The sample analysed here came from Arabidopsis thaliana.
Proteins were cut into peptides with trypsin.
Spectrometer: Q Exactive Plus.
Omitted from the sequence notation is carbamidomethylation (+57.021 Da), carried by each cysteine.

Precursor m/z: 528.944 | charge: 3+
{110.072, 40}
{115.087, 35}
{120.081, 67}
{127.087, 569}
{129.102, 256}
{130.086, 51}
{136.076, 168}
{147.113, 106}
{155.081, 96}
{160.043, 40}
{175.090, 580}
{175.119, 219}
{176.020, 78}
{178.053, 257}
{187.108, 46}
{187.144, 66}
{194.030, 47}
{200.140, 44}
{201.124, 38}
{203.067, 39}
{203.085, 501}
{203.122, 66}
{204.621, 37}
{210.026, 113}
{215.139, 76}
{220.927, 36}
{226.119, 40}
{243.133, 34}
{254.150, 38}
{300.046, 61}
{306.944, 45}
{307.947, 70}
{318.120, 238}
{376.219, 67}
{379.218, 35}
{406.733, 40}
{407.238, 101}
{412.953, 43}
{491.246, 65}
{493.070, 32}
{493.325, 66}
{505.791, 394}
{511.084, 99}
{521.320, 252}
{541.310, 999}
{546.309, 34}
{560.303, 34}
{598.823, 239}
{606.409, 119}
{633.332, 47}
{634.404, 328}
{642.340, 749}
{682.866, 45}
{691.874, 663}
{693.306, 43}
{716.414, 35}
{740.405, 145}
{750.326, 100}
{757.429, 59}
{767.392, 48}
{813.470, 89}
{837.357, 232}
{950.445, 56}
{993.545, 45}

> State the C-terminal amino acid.
The residue is arginine (R).

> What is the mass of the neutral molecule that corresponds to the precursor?
1583.810 Da; that is (m/z − 1.00728) times 3.

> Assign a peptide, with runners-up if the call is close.
1. AMVSDAPGVPLRSER - 0.99

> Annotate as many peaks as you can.
175.12	y1
757.43	y6
379.22	y6(2+)
505.79	y9(2+)
541.31	y10(2+)
598.82	y11(2+)
642.34	y12(2+)
691.87	y13(2+)
203.09	b2
740.41	y6-17
993.55	y9-17
633.33	y12-18(2+)
682.87	y13-18(2+)
175.09	a2
127.09	int. PG-28
155.08	int. PG
187.11	int. VS
203.07	int. SD
226.12	int. APG
254.15	int. PGV